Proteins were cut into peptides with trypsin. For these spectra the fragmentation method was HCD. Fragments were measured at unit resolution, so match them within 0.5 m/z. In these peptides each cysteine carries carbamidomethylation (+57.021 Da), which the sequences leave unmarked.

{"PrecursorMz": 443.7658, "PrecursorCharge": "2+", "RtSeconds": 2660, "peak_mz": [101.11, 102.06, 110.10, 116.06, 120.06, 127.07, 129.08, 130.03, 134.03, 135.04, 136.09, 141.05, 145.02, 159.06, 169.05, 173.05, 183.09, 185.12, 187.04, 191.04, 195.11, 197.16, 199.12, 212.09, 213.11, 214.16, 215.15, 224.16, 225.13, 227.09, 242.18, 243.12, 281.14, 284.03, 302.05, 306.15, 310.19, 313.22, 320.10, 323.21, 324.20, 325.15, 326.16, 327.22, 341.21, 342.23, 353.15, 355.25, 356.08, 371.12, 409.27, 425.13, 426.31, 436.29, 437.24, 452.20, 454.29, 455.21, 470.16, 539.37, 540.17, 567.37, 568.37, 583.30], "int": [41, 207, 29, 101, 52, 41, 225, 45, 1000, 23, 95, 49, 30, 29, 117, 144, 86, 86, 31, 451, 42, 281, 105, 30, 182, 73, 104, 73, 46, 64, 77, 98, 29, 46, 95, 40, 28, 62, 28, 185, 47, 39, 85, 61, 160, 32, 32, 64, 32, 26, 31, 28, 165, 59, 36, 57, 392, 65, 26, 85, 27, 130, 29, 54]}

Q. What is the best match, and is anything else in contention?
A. KLVIIEGD (99%)

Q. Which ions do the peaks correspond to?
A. 134.03 is y_1, 191.04 is y_2, 454.29 is b_4, 323.21 is b_3-H2O, 426.31 is a_4, 341.21 is b_3, 173.05 is y_2-H2O, 567.37 is b_5, 116.06 is y_1-H2O, 302.05 is y_3-H2O, 539.37 is a_5, 242.18 is b_2, 224.16 is b_2-H2O, 455.21 is b_4 13C, 313.22 is a_3, 436.29 is b_4-H2O, 101.11 is a_1, 568.37 is b_5 13C, 320.10 is y_3